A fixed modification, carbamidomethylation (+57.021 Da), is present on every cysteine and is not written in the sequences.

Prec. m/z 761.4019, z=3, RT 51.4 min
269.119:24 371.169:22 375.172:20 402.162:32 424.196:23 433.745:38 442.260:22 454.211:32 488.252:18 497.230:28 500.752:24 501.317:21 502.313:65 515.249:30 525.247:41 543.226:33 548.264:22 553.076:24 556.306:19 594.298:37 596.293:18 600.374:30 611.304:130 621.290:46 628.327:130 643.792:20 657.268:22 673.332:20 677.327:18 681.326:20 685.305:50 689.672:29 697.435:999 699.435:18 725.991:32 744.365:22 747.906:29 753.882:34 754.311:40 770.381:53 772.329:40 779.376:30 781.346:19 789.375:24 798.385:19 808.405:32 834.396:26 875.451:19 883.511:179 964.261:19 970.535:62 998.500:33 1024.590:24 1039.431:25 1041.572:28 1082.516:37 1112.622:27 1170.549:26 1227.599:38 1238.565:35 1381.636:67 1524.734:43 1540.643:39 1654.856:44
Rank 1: IEGNTICPLGDAASWPVAAAIR - 0.90
Mods: only the fixed ones
Molecular formula: C100H160N28O31S
Monoisotopic mass: 2281.1525 Da
Precursor mass error: +13.7 ppm
Cleavages seen: 11 of 21
Peak annotations:
y5 501.317
y6 600.374
y7 697.435
y8 883.511
y8(2+) 442.260
y9 970.535
y10 1041.572
y11 1112.622
y15(2+) 747.906
y16 1654.856
b5 515.249
b6 628.327
b9 998.500
b11 1170.549
y8-NH3(2+) 433.745
y17-H2O(2+) 875.451
b5-H2O 497.230
b6-NH3 611.304
b14-H2O 1381.636
SWP internal 371.169
TIC internal 375.172
EGNT internal 402.162

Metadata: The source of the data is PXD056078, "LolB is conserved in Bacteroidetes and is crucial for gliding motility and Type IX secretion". The sample was sourced from Flavobacterium johnsoniae. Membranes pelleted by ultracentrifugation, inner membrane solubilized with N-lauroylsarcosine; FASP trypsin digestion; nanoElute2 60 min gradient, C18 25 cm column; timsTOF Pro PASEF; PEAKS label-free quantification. Peptides were produced with trypsin as the protease. Instrument used: timsTOF Pro.